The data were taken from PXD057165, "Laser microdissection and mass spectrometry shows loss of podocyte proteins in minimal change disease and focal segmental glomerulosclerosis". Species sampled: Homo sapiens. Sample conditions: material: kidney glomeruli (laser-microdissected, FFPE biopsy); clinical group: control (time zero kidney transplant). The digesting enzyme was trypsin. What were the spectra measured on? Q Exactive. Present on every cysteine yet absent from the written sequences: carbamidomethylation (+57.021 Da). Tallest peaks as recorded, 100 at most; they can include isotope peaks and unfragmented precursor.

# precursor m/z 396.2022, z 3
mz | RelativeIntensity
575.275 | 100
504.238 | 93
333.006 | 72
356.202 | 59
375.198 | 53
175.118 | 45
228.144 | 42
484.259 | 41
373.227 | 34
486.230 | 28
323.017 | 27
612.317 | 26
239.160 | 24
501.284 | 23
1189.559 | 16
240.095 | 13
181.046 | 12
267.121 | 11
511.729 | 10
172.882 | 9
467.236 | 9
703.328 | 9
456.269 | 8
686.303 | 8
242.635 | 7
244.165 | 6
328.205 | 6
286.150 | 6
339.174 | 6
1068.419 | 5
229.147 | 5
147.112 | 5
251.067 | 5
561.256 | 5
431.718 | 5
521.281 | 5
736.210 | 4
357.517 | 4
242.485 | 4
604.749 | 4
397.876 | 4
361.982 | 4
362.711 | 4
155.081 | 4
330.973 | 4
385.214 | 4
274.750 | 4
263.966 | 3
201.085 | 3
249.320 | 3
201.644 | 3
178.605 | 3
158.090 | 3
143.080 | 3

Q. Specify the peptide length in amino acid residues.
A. 10 residues in total.

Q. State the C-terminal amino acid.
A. Arginine (R).

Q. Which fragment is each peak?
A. 158.090 y1-17, 175.118 y1, 178.605 b3^2+, 201.085 int AE, 228.144 b2, 229.147 b2 13C, 242.635 b4^2+, 286.150 y2-18, 328.205 a3, 339.174 b3-17, 356.202 b3, 375.198 y3, 456.269 a4, 467.236 b4-17, 484.259 b4, 486.230 y4-18, 504.238 y4, 575.275 y5, 612.317 b5, 686.303 y6-17, 703.328 y6

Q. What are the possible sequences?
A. RAQQQAEAER [0.99]

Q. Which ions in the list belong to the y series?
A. y1, y3, y4, y5 and y6.